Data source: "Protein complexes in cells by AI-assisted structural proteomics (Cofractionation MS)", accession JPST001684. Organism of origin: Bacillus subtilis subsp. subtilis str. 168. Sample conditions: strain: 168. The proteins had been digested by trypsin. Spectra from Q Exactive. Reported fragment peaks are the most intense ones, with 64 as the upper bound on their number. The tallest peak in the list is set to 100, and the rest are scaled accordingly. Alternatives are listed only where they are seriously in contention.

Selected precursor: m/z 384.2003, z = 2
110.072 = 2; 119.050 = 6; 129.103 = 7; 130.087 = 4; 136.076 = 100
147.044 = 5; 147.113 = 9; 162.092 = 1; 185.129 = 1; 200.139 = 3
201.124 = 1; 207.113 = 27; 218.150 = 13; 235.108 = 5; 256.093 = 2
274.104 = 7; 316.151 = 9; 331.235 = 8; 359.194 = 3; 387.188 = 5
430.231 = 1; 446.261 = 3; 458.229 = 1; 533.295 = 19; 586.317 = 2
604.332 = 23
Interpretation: YASDLAK [99%]
Formula: C34H54N8O12 | Precursor mass error: -0.1 ppm | Intensity explained: 93% | Bonds covered: 6 of 6 | Species: Bacillus subtilis | Measured neutral mass: 766.386 Da | Order taken from the database: none
Peak identities:
y1: 147.113
y2: 218.150
y3: 331.235
y4: 446.261
y5: 533.295
y6: 604.332
b2: 235.108
y1-H2O: 129.103
y1-NH3: 130.087
y2-H2O: 200.139
y2-NH3: 201.124
y6-H2O: 586.317
a2: 207.113
int. LA: 185.129
int. ASD-H2O: 256.093
int. ASD: 274.104
int. SDL: 316.151
int. ASDL: 387.188
Y immonium: 136.076